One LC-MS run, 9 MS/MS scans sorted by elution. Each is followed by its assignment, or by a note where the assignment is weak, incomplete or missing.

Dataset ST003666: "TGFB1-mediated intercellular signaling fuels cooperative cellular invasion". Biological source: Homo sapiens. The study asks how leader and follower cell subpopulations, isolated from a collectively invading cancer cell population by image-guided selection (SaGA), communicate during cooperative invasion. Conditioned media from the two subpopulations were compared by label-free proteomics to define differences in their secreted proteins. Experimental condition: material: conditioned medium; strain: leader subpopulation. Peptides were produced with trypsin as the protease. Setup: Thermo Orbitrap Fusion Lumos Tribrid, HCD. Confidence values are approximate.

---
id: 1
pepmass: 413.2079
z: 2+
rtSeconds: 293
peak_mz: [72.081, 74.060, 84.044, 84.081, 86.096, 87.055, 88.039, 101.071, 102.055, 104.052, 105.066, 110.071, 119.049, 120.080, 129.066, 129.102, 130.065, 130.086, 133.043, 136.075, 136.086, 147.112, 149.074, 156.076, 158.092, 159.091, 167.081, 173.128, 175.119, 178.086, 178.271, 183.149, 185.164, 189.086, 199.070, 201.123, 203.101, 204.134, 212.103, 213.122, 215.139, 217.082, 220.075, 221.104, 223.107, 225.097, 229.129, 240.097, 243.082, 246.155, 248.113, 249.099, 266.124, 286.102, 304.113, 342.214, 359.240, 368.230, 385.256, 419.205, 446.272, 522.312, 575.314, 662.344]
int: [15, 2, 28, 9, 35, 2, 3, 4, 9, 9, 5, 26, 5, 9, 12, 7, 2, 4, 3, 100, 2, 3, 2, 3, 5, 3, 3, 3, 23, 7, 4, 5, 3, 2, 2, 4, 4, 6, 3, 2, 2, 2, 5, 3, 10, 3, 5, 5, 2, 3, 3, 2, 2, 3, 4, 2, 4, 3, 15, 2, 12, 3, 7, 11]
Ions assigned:
175.119	y1
246.155	y2
359.240	y3
446.272	y4
575.314	y5
662.344	y6
158.092	y1-NH3
229.129	y2-NH3
342.214	y3-NH3
223.107	a2
173.128	internal-SL-CO
189.086	internal-SE-CO
199.070	internal-SE-H2O
201.123	internal-SL
217.082	internal-SE
286.102	internal-SES-H2O
304.113	internal-SES
84.044	imm E-H2O
86.096	imm L/I
102.055	imm E
136.075	imm Y
Call: YSESLAR [99%]

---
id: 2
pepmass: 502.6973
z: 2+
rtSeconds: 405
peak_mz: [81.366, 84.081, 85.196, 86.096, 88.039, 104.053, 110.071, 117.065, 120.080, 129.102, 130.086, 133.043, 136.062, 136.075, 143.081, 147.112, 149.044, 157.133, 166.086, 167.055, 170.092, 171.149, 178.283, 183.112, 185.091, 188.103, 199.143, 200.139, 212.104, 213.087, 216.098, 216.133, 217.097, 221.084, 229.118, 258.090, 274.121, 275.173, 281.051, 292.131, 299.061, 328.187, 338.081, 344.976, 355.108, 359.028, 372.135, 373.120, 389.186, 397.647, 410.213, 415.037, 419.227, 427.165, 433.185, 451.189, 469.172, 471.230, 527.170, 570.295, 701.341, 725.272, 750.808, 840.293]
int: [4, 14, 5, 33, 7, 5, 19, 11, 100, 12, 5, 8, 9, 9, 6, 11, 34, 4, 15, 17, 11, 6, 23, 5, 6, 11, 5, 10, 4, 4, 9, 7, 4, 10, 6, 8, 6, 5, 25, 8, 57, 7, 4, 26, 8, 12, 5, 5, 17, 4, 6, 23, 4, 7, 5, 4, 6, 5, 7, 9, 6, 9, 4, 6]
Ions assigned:
166.086	y1
213.087	b2
451.189	b4
725.272	b7
433.185	b4-H2O
217.097	b4-H2O(2+)
88.039	a1
185.091	a2
110.071	imm H
120.080	imm F
133.043	imm C(cam)
Call: DPTHGC[+57.0215]GNF [55%]

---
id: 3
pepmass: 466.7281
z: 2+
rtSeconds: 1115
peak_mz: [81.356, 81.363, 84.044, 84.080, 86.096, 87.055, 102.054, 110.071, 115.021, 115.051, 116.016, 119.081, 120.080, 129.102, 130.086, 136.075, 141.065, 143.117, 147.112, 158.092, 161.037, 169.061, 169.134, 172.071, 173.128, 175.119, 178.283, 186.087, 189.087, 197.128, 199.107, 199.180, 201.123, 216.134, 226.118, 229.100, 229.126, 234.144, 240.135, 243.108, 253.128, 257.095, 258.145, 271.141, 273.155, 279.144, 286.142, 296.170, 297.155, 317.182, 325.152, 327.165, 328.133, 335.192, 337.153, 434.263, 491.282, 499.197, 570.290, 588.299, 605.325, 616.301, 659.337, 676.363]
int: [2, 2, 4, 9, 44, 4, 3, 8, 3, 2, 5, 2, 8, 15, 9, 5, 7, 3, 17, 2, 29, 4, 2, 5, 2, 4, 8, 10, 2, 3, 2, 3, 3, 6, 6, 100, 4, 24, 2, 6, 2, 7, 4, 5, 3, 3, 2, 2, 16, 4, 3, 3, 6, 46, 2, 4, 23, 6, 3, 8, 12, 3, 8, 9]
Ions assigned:
147.112	y1
234.144	y2
335.192	y3
434.263	y4
491.282	y5
605.325	y6
676.363	y7
257.095	b2
328.133	b3
499.197	b5
129.102	y1-H2O
130.086	y1-NH3
216.134	y2-H2O
317.182	y3-H2O
588.299	y6-NH3
659.337	y7-NH3
116.016	a1
229.100	a2
158.092	internal-AN-CO
172.071	internal-NG
173.128	internal-VT-CO
186.087	internal-AN
189.087	internal-TS
201.123	internal-VT
240.135	internal-GVT-H2O
243.108	internal-ANG
258.145	internal-GVT
271.141	internal-NGV
84.080	imm K-NH3
86.096	imm L/I
87.055	imm N
Call: C[+39.9949]IANGVTSK [75%]

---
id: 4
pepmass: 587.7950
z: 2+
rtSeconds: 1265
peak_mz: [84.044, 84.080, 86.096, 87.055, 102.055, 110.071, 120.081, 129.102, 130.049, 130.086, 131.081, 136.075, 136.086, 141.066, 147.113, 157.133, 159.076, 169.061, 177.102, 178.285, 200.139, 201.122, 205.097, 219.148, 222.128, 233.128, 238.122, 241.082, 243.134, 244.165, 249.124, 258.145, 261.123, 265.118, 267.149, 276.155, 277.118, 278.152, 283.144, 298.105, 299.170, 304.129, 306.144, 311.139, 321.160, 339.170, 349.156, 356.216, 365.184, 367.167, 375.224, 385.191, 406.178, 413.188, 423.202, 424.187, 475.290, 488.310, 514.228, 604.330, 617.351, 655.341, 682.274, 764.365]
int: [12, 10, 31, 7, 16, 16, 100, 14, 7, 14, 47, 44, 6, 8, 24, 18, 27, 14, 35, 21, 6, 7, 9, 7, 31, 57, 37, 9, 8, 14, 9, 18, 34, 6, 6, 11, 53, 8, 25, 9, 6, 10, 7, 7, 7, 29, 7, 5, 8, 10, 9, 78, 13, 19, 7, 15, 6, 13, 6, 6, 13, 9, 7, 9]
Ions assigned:
147.113	y1
276.155	y2
375.224	y3
488.310	y4
617.351	y5
129.102	y1-H2O
130.086	y1-NH3
258.145	y2-H2O
169.061	b2-H2O
298.105	b3-H2O
102.055	a1
159.076	a2
84.044	imm E-H2O
84.080	imm K-NH3
86.096	imm L/I
Call: EGEELELVEK [90%]

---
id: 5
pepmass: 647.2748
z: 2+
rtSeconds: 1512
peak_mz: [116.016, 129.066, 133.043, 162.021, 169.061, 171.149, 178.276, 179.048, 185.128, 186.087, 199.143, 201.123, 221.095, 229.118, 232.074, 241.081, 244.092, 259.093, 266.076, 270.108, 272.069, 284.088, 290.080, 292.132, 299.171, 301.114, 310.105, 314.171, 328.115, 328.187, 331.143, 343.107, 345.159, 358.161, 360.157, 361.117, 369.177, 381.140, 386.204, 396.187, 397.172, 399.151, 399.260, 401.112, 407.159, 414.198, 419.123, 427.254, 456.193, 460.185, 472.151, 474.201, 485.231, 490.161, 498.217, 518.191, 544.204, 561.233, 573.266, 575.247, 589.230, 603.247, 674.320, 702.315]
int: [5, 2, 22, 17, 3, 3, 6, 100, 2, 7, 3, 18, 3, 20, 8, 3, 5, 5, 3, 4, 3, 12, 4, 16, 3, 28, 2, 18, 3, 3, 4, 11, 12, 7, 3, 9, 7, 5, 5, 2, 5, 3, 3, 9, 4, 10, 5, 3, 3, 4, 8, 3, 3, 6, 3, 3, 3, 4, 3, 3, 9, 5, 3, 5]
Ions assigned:
179.048	y1
292.132	y2
407.159	y3
229.118	b2
358.161	b3
518.191	b4
589.230	b5
702.315	b6
201.123	a2
561.233	a5
674.320	a6
299.171	internal-LGQ
301.114	internal-GQD
343.107	internal-EC[+57.0215]A-H2O
345.159	internal-C[+57.0215]AL
361.117	internal-EC[+57.0215]A
401.112	internal-EEC[+57.0215]-H2O
414.198	internal-LGQD
419.123	internal-EEC[+57.0215]
474.201	internal-EC[+57.0215]AL
490.161	internal-EEC[+57.0215]A
133.043	imm C(cam)
Call: VEEC[+57.0215]ALGQDLC[+57.0215] [99%]

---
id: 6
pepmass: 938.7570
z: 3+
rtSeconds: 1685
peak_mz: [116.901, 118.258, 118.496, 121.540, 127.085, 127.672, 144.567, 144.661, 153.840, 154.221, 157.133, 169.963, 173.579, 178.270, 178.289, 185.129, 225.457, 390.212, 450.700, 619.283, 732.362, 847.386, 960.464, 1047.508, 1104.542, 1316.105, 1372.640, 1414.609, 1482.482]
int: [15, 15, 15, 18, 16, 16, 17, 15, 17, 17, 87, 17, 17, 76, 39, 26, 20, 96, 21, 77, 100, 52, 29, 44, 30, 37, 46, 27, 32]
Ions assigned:
390.212	y4
619.283	y7
732.362	y8
847.386	y9
960.464	y10
1047.508	y11
1104.542	y12
1372.640	y15
185.129	b2
157.133	a2
Call: ALDDEEAGGRPAMEPGNGSLDLGGDSAGR [90%]

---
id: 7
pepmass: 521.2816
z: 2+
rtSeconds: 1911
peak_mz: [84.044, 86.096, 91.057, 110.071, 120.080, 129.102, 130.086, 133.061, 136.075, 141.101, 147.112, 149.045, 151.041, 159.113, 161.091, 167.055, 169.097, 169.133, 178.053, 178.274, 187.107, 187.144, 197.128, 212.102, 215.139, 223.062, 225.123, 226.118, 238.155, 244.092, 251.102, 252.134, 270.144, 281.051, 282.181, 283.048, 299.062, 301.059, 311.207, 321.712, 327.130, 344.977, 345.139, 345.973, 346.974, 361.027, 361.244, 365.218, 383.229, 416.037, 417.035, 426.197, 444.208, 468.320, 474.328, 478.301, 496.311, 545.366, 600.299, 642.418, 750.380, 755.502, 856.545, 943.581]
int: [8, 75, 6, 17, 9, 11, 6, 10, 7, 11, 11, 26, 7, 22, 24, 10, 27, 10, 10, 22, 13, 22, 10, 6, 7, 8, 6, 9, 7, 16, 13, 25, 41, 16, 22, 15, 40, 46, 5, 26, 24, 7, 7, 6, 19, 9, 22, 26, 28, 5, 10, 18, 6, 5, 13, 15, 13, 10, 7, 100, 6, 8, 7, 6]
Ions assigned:
161.091	y2
244.092	b2
345.139	b3
444.208	b4
600.299	b6
327.130	b3-H2O
426.197	b4-H2O
750.380	b8-H2O
84.044	imm Q-NH3
86.096	imm L/I
Call: DQTVVGPALAA [80%]

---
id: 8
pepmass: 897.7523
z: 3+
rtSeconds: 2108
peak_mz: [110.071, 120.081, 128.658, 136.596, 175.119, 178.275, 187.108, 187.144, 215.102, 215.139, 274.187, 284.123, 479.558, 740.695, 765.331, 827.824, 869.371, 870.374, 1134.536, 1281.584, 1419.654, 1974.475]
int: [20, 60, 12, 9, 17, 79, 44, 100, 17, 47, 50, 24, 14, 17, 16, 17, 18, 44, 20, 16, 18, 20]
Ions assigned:
175.119	y1
274.187	y2
765.331	y6
1134.536	y9
1281.584	y10
215.139	b2
187.144	a2
187.108	internal-DV-CO
215.102	internal-DV
284.123	internal-PGE
110.071	imm H
120.081	imm F
Call: TIVPGEQGAEYQHFIQQC[+57.0215]TDDVR [90%]

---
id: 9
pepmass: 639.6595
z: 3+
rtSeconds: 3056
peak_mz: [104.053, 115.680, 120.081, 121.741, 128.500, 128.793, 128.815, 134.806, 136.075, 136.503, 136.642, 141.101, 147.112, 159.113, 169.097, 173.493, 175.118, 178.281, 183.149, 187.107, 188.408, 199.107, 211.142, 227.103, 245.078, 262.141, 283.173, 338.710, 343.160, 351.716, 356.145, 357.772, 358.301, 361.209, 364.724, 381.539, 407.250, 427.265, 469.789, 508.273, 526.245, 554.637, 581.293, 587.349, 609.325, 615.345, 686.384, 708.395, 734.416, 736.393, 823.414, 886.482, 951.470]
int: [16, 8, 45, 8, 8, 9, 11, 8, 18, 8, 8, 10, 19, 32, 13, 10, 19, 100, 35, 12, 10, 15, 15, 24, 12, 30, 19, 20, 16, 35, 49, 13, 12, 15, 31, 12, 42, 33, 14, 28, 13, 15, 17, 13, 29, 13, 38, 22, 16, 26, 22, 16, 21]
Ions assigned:
147.112	y1
262.141	y2
361.209	y3
508.273	y4
609.325	y5
708.395	y6
823.414	y7
951.470	y8
211.142	b2
736.393	b7
183.149	a2
343.160	internal-VQD
356.145	internal-PEE
104.053	imm M
120.081	imm F
Call: PIPEELGMVQDVTFVDK [99%]